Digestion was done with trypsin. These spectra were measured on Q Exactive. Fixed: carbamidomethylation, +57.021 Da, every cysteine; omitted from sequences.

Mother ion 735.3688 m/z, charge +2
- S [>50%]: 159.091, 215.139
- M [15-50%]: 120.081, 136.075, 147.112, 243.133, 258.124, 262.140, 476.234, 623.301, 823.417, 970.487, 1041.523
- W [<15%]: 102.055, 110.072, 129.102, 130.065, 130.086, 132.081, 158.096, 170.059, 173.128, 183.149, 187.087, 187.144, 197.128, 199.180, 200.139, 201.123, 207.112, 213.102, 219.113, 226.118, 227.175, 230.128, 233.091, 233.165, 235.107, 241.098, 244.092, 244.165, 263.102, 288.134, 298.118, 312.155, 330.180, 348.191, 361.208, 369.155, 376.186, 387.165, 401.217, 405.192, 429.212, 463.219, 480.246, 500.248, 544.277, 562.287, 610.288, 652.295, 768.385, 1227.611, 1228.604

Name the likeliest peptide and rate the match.
LEWAFSLFDVDK (99%)

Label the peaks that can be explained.
mz,ion
147.112,y1
262.140,y2
361.208,y3
476.234,y4
623.301,y5
823.417,y7
970.487,y8
1041.523,y9
1227.611,y10
243.133,b2
429.212,b3
500.248,b4
129.102,y1-H2O
130.086,y1-NH3
215.139,a2
401.217,a3
173.128,int. SL-CO
201.123,int. SL
207.112,int. FS-CO
219.113,int. AF
230.128,int. WA-CO
235.107,int. FS
258.124,int. WA
263.102,int. FD
330.180,int. FSL-H2O
348.191,int. FSL
369.155,int. EWA-H2O
376.186,int. LFD
387.165,int. EWA
405.192,int. WAF
463.219,int. SLFD
102.055,immonium E
120.081,immonium F
159.091,immonium W
1228.604,y10 isotope

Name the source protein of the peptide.
Recoverin (rcvrn2, Q6PC38), residues 102 to 113 (shared; other genes: 1).

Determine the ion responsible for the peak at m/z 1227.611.
The peak at m/z 1227.611 is y10: the last 10 residues (WAFSLFDVDK), charge 1+.

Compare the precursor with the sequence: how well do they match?
Since the calculated m/z is 735.3692, the error works out to -0.5 ppm.